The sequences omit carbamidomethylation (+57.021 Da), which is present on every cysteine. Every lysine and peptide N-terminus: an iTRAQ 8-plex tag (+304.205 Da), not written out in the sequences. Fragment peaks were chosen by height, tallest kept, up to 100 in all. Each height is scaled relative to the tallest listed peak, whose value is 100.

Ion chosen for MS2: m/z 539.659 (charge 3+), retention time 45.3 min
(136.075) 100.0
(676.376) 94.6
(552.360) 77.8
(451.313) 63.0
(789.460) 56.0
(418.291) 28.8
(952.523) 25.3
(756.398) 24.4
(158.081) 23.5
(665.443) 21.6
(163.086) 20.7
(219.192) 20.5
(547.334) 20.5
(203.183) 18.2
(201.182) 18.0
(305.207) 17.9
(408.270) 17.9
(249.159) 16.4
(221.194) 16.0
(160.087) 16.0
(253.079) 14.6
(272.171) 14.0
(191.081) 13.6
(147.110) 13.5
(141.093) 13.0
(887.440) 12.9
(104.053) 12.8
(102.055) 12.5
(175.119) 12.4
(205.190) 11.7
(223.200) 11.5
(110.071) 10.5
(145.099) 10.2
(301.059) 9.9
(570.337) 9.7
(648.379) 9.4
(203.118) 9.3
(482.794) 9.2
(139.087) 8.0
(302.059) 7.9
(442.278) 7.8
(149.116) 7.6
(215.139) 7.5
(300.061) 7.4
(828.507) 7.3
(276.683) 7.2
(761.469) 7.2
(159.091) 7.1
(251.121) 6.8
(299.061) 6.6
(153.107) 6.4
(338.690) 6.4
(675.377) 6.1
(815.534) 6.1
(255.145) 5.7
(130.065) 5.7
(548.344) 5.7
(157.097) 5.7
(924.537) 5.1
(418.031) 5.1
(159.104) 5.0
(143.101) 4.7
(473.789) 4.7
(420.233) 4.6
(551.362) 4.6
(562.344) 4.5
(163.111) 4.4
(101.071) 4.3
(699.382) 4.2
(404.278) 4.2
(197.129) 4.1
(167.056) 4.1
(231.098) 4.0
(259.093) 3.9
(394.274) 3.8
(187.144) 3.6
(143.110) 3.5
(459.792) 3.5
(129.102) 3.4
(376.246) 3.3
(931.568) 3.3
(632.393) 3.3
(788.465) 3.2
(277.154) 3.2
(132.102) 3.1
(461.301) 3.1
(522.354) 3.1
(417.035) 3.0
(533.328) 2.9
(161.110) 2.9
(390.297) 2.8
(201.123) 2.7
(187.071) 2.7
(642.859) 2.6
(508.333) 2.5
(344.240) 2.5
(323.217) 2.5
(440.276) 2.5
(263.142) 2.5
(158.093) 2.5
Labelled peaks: immonium E = 102.06, immonium Y = 136.08, int. IY-CO = 249.16, y2++ = 276.68, int. IY = 277.15, whole tag = 305.21, a1 = 390.30, b1 = 418.29, y1 = 451.31, b2 = 547.33, y2 = 552.36, a3 = 648.38, y3 = 665.44, b3 = 676.38, a4 = 761.47, b4 = 789.46, y4 = 828.51, b5 = 952.52
Call: LEEIYITK
P(correct): 0.99
PTMs: only the fixed ones | Monoisotopic mass: 1615.9646 Da | Intensity explained: 48% | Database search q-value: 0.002 | Protein match: beta-N-acetylhexosaminidase (C7M84_019218, A0A3R7LU22) | Precursor neutral mass: 1615.955 Da | Stretches of unproven order: none

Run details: Source species: Penaeus vannamei. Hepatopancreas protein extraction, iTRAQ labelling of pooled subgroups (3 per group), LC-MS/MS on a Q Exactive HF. Sample conditions: material: hepatopancreas; treatment: white spot syndrome virus infection; time: 12 h post infection. Digested with trypsin. The measurements were made on Q Exactive HF.